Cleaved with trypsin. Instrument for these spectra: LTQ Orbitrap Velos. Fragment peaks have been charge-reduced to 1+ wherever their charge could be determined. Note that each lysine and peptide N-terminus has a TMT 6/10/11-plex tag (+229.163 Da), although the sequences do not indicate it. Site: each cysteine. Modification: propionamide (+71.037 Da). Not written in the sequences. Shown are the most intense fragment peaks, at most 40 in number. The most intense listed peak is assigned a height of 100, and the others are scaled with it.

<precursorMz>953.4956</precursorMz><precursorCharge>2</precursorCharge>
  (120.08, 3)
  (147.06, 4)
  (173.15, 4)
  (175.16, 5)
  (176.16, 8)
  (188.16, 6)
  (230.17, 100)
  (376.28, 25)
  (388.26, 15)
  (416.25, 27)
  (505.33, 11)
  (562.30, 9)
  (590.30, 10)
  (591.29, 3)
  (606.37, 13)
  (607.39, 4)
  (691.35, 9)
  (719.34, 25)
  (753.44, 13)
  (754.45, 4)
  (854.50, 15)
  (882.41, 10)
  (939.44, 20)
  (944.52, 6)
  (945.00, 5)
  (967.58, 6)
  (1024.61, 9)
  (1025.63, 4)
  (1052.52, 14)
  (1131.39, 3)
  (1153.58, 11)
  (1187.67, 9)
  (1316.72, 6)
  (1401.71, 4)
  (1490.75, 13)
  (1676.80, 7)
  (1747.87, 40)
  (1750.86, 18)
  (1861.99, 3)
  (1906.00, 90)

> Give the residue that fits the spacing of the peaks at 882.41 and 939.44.
Between the peaks lies a gap of 57.03, matching glycine (G), for which the residue mass is 57.02.

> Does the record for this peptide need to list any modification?
Nope.

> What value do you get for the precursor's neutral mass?
The value is 1904.977 Da, the product of (m/z − 1.00728) and 2.

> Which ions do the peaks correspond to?
- F immonium, 120.08
- tag ion, 230.17
- y1, 376.28
- a1, 388.26
- b1, 416.25
- y2, 505.33
- a2, 562.30
- b2, 590.30
- y3, 606.37
- a3, 691.35
- b3, 719.34
- y4, 753.44
- b4, 882.41
- b5, 939.44
- prec-NH3(2+), 945.00
- y6, 967.58
- b6, 1052.52
- y10, 1490.75
- prec, 1906.00

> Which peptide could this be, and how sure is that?
- WCEYGLTFTEK (0.99)

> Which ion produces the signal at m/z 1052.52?
m/z: 1052.52 | Ion: b6 | Description: the first 6 residues (WCEYGL), charge 1+